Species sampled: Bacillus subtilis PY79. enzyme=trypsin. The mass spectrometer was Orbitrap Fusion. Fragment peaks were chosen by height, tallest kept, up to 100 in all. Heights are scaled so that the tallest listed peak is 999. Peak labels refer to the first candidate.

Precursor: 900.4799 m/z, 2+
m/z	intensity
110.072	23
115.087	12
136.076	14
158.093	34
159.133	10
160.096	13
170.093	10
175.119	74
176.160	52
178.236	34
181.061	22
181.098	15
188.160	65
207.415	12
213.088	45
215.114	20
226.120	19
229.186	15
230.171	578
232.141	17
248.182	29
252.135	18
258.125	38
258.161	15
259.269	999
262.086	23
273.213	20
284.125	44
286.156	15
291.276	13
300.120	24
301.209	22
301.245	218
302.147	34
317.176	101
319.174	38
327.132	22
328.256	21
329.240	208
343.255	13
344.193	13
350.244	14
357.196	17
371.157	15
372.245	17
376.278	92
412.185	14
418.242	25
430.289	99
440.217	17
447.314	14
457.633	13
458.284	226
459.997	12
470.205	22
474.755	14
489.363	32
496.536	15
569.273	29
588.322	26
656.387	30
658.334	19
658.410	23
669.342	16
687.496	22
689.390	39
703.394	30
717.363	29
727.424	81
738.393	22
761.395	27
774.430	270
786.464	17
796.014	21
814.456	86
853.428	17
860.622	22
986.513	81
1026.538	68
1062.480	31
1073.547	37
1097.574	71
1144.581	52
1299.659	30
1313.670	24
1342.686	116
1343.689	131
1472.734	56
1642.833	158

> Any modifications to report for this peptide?
Yes. To be listed: a TMT 6/10/11-plex tag on the N-terminus.

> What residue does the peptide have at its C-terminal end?
Arginine, R.

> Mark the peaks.
y1-NH3+ at 158.09, y1+ at 175.12, y2-NH3+ at 215.11, tag ion at 230.17, y2+ at 232.14, internal PDA at 284.13, internal SPD at 300.12, a1+ at 301.25, y3-NH3+ at 302.15, y3+ at 319.17, b1+ at 329.24, internal AWV at 357.20, internal ASPD at 371.16, y4+ at 418.24, a2+ at 430.29, b2+ at 458.28, internal PDAW at 470.21, internal PDAWV at 569.27, b4+ at 656.39, y6+ at 703.39, b5+ at 727.42, y7+ at 774.43, a6+ at 786.46, b6+ at 814.46, y9+ at 986.51, b8+ at 1026.54, y10+ at 1073.55, b9+ at 1097.57, y11+ at 1144.58, y13+ at 1342.69, y13+ isotope at 1343.69

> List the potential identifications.
- (tmt)-VEPTASPDAWVVSGR (near certain, 99%)

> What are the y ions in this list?
y1, y2, y3, y4, y6, y7, y9, y10, y11 and y13.